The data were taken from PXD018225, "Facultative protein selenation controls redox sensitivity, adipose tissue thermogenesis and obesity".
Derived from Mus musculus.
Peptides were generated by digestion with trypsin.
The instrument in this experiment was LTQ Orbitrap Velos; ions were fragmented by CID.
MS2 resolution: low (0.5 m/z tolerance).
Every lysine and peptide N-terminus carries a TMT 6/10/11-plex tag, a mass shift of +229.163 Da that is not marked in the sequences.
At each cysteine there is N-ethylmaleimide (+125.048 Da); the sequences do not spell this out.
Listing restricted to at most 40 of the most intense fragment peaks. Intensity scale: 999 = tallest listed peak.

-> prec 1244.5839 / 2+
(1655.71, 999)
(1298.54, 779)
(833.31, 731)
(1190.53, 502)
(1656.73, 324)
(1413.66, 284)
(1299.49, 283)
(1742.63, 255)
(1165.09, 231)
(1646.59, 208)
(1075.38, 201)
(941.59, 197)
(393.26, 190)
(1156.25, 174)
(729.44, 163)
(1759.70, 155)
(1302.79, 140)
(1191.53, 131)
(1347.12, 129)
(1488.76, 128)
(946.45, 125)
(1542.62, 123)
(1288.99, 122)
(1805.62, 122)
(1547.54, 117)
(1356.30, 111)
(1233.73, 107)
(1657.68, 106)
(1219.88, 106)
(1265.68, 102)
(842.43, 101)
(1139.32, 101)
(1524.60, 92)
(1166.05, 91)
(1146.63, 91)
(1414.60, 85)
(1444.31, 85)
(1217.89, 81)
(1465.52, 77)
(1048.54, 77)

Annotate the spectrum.
1655.71 (y(13)), 1298.54 (y(10)), 833.31 (b(4)), 1190.53 (b(7)), 1656.73 (y(13) 13C), 1413.66 (y(11)), 1299.49 (y(10) 13C), 1646.59 (b(10)), 1075.38 (b(6)), 941.59 (y(8)), 393.26 (b(1)), 729.44 (y(6)), 1759.70 (b(11)), 1191.53 (b(7) 13C), 946.45 (b(5)), 1542.62 (y(12)), 1547.54 (b(9)), 842.43 (y(7)), 1524.60 (y(12)-H2O), 1414.60 (y(11) 13C), 1048.54 (y(16) 2+)

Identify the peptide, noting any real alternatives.
YPCDLEDCEVLGGLVCR - 99%

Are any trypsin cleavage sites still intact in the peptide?
None present.